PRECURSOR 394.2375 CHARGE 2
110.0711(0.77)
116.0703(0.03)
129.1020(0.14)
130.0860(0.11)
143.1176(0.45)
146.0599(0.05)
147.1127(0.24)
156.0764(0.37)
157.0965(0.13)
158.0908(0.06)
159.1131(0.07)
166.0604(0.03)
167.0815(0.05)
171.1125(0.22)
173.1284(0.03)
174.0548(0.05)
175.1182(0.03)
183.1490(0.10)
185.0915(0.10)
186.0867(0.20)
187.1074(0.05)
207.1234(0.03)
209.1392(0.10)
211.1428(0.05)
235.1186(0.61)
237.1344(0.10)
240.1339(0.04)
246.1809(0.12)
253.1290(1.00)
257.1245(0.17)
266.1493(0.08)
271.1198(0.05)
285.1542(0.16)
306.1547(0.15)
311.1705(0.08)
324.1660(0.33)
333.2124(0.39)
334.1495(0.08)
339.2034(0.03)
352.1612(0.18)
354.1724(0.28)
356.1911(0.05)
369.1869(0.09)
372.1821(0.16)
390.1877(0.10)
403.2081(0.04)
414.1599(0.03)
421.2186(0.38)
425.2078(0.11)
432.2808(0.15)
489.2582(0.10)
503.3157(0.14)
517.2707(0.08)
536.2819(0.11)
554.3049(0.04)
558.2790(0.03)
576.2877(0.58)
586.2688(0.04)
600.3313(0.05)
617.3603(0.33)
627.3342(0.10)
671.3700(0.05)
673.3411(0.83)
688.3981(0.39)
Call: VANAVSVK
Reliability: near certain
Theoretical neutral mass: 786.4600 Da; Explained intensity: 28%; Bonds covered: 7 of 7; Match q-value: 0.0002
Annotated peaks:
129.10	y(1)-H2O
130.09	y(1)-NH3
143.12	a(2)
147.11	y(1)
171.11	b(2)
246.18	y(2)
257.12	int ANA
285.15	b(3)
333.21	y(3)
356.19	b(4)
432.28	y(4)
503.32	y(5)
600.33	y(6)-NH3
617.36	y(6)
671.37	y(7)-NH3
688.40	y(7)

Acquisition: Digestion: trypsin. The instrument used was Orbitrap Fusion Lumos.